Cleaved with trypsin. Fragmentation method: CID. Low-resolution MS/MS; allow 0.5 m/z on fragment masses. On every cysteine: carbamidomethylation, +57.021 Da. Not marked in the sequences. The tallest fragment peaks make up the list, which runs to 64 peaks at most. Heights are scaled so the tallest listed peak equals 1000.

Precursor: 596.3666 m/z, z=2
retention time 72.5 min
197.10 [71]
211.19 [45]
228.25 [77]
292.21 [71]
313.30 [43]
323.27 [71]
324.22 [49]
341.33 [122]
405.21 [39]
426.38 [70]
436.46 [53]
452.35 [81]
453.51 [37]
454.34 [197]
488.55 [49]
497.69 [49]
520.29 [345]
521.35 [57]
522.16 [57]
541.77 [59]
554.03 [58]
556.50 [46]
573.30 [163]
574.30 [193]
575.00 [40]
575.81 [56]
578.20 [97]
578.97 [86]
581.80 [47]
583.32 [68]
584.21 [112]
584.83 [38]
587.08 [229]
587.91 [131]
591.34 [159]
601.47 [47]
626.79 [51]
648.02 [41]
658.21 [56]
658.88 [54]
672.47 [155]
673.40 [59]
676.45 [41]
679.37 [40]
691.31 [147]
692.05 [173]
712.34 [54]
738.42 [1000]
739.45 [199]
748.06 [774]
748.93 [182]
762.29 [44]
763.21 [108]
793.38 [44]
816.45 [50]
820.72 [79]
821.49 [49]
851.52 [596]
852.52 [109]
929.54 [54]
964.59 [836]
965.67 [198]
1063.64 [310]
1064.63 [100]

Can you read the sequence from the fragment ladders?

The precursor at m/z 596.3666 with charge 2+ has a neutral mass of 1190.719 Da.

y ladder (C-terminus first), start = water + proton (19.018):
y(n) 520.29: +501.27 = an unresolved gap
y(n) 591.34: +71.05 = A
y(n) 738.42: +147.08 = F
y(n) 851.52: +113.10 = L/I
y(n) 964.59: +113.07 = L/I
y(n) 1063.64: +99.05 = V
MH+ minus the last y ion: 128.09 = K/Q

Take a proton (1.007) as the start and read the b series from the N-terminus:
b2 228.25: +227.24 = a gap that may be A + R, or K/Q + V, or L/I + N (this step gives no order)
b3 341.33: +113.08 = L/I
b4 454.34: +113.01 = L/I
b5 601.47: +147.13 = F
b6 672.47: +71.00 = A
Remaining mass between the last b ion and MH+ - H2O: 501.25 = an unresolved gap

What the steps support is (K/Q)VLLFA[gap 501.27]; they leave the rest open. Any L could be I.

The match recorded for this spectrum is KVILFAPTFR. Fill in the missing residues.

PTFR accounts for the 501.27 gap (calc. 501.270).
Calculated mass 1190.718 Da; observed 1190.719 Da.

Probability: 99%
Assignments: [(520.29, "y4"), (591.34, "y5"), (738.42, "y6"), (851.52, "y7"), (964.59, "y8"), (1063.64, "y9"), (228.25, "b2"), (341.33, "b3"), (454.34, "b4"), (601.47, "b5"), (672.47, "b6"), (405.21, "y3-H2O"), (573.30, "y5-H2O"), (574.30, "y5-NH3"), (211.19, "b2-NH3"), (323.27, "b3-H2O"), (436.46, "b4-H2O"), (313.30, "a3"), (521.35, "y4 iso1"), (673.40, "b6 iso1"), (739.45, "y6 iso1"), (965.67, "y8 iso1"), (1064.63, "y9 iso1")]